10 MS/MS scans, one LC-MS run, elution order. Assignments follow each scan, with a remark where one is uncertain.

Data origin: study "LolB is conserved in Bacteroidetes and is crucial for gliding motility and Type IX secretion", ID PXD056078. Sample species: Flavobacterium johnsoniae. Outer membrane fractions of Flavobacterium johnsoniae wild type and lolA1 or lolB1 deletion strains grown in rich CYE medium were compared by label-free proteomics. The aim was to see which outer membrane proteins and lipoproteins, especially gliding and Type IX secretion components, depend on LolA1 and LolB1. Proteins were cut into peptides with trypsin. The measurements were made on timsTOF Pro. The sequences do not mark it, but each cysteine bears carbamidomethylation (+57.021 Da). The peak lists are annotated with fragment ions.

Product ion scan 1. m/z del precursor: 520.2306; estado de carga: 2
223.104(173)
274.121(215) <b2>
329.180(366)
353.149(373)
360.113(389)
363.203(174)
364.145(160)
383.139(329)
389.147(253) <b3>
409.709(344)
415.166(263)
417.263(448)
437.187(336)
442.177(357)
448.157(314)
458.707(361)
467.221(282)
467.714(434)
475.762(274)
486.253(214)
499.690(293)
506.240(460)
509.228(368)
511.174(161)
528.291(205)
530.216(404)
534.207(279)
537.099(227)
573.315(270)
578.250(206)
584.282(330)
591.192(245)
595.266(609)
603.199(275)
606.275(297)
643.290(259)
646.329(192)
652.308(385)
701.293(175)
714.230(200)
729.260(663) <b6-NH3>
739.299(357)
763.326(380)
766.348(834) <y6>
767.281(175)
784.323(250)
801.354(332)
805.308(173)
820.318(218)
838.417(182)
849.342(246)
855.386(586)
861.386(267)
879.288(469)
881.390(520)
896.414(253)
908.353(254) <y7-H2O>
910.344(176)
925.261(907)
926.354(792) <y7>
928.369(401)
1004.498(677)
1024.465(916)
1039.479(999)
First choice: ICDENNFK
How sure: very likely
Share of listed intensity explained: 13%
Protein match: KAP P-loop domain protein (Fjoh_3630, A5FDT3)
Protein positions: 44-51
Observed mass: 1038.447 Da

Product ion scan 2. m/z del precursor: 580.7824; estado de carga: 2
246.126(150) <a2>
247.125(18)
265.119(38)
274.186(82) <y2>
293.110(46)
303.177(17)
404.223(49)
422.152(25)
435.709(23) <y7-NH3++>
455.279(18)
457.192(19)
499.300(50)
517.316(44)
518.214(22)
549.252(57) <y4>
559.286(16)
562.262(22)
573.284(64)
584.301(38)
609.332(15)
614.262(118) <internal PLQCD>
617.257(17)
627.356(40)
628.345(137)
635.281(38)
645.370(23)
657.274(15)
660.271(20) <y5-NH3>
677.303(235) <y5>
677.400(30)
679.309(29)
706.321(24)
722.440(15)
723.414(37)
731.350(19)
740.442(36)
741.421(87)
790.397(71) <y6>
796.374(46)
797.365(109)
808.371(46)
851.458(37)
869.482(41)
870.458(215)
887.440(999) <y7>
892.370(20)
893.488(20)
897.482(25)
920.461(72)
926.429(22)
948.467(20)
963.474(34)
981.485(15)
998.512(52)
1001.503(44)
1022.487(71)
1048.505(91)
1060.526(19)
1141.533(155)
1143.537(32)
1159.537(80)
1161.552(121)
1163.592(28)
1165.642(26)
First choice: CLPLQCDVR
How sure: near certain
Share of listed intensity explained: 41%
Observed mass: 1159.550 Da

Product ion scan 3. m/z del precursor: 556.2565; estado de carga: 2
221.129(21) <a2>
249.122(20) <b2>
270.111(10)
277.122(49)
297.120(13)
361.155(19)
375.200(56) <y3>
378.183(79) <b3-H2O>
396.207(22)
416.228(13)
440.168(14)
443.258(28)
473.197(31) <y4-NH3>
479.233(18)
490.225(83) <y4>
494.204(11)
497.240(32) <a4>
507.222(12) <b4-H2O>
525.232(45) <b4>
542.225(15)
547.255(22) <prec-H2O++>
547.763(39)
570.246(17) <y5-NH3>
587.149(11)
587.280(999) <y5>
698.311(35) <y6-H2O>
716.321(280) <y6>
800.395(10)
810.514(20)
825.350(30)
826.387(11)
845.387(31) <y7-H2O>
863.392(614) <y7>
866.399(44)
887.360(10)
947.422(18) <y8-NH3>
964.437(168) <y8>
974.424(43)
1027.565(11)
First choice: FTFEPDAER
How sure: near certain
Share of listed intensity explained: 85%
Observed mass: 1110.498 Da

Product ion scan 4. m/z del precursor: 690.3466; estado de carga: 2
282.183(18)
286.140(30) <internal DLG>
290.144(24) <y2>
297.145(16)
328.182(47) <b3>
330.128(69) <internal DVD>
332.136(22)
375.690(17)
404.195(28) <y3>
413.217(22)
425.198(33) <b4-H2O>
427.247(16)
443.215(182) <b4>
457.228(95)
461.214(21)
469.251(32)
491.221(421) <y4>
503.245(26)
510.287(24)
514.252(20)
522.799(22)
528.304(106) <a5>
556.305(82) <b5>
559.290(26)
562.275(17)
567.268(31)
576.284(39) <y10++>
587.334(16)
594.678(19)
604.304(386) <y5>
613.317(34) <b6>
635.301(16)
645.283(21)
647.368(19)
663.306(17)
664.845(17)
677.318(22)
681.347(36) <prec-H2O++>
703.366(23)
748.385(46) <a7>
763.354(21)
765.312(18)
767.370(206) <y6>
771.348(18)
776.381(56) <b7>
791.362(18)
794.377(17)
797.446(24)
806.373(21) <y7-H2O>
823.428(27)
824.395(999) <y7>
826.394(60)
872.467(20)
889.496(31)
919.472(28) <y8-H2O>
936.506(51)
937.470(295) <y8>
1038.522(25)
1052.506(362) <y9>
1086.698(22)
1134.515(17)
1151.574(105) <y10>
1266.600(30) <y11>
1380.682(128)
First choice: LDVDLGYISNDR
How sure: near certain
Share of listed intensity explained: 77%
Observed mass: 1378.679 Da

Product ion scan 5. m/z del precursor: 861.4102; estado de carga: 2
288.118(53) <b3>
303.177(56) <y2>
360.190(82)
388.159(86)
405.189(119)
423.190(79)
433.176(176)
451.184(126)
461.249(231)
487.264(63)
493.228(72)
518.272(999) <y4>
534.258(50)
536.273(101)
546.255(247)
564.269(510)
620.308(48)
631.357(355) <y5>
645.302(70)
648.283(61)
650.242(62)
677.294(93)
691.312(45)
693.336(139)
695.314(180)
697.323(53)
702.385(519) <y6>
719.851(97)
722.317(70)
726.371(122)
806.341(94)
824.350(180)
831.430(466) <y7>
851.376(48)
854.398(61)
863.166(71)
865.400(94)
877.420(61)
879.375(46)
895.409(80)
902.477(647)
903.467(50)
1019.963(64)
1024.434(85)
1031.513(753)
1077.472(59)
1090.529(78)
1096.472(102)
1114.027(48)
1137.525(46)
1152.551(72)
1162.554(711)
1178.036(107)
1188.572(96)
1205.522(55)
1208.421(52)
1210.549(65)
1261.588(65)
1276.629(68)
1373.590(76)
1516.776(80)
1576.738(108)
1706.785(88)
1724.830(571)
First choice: DATNDFLNEAISQQR
How sure: toss-up
Also possible: DATNDFLNEALSQQR [toss-up]
Mass alone cannot separate the I and L versions.
Observed mass: 1720.806 Da

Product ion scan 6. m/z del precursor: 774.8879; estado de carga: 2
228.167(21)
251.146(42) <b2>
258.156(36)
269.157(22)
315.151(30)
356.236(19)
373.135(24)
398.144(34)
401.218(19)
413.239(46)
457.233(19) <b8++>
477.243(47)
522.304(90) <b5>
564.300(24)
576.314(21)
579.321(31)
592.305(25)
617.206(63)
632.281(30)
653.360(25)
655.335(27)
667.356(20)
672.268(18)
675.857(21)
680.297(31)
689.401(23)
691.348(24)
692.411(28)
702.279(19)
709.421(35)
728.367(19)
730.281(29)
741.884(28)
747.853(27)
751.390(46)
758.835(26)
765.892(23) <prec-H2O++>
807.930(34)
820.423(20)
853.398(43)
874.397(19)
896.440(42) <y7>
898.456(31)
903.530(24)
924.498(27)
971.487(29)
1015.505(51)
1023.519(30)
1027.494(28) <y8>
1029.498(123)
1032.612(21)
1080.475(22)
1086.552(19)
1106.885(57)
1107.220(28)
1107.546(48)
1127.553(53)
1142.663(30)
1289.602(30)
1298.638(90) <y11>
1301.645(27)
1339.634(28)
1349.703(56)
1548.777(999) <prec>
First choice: HITAVMPYFGWAR
How sure: very likely
Share of listed intensity explained: 43%
Observed mass: 1547.761 Da

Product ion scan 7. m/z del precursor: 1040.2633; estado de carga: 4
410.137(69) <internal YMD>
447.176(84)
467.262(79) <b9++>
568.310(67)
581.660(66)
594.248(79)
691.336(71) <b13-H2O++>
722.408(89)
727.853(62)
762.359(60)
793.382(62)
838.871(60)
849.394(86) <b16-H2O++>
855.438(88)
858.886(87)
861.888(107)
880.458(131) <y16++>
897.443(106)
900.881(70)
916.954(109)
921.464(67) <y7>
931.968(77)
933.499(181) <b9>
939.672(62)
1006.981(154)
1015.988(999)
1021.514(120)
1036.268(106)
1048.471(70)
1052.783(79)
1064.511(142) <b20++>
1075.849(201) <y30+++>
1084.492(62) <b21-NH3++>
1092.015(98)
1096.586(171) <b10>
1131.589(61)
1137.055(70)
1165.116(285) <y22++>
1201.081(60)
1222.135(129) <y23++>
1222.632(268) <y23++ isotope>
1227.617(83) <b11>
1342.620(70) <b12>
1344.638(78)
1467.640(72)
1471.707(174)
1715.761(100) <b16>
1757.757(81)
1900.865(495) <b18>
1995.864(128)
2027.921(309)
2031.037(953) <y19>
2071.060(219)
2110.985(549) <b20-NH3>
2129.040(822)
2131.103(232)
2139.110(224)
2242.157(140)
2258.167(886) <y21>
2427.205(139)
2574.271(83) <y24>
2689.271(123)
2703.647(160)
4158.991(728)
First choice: LIHENGGLVYMDGANMNAQVGLTNPATIGADVCHLNLHK
How sure: very likely
Share of listed intensity explained: 43%
Protein match: Glycine dehydrogenase (decarboxylating) (gcvP, A5FMT0)
Protein positions: 662-700
Observed mass: 4157.024 Da

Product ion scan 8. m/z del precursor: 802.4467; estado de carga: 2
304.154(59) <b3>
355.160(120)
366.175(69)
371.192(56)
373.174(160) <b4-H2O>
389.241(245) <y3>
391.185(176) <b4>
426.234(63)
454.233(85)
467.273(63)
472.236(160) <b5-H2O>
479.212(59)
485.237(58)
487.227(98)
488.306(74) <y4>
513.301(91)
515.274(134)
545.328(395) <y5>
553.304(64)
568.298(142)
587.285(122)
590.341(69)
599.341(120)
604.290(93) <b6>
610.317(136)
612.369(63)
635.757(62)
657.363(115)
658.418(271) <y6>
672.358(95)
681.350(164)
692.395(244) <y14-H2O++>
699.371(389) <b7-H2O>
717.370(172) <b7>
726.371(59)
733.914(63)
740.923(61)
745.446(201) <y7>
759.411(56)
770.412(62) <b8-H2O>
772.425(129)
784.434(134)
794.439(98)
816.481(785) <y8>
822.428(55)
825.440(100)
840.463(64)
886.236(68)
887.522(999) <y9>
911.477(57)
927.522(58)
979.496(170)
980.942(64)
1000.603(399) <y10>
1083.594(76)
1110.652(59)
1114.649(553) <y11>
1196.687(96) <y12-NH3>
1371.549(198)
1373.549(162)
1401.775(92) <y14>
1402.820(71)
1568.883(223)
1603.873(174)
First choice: TTTSVNLAASLGVLEK
How sure: near certain
Share of listed intensity explained: 57%
Observed mass: 1602.879 Da

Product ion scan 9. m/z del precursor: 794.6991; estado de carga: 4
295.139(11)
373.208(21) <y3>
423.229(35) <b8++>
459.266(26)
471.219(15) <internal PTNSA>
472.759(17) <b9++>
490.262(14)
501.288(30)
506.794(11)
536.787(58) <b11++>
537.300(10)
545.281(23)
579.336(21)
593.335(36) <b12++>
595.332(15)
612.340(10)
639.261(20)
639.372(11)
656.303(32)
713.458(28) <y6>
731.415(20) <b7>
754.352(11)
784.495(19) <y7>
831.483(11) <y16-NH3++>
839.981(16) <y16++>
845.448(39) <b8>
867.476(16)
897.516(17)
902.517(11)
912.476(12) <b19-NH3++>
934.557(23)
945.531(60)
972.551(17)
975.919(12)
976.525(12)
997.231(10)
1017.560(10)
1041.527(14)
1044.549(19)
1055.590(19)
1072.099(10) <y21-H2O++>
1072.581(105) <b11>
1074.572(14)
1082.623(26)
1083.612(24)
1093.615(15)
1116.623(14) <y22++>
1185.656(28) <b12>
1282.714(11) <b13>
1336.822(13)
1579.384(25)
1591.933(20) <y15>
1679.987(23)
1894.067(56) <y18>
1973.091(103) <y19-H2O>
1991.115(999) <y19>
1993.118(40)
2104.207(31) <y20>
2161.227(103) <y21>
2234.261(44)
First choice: SYKPVGVNVAGLPTNSAGQPLLDLAVIKPEK
How sure: very likely
Share of listed intensity explained: 72%
Protein match: Iron complex outermembrane recepter protein (SAMN05444388_113106, A0A1M5UDH3)
Protein positions: 594-624
Observed mass: 3174.767 Da

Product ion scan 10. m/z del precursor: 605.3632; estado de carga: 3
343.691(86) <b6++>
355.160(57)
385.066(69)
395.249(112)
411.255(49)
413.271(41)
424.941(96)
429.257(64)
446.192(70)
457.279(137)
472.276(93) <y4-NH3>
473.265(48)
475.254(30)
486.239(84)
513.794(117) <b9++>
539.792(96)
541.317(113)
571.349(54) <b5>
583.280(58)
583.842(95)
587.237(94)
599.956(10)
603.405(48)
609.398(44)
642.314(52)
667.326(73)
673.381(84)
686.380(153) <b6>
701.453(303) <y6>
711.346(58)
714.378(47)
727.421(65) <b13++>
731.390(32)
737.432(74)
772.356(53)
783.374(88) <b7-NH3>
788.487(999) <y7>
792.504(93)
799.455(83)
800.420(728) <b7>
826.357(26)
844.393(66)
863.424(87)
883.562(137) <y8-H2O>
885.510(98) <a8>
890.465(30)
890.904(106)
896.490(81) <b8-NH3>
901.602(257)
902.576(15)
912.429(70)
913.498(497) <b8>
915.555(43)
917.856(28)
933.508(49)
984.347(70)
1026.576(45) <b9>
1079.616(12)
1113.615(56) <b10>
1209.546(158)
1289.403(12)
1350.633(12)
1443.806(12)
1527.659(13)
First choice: KLSIEDNILSVLQLTK
How sure: very likely
Share of listed intensity explained: 53%
Observed mass: 1813.068 Da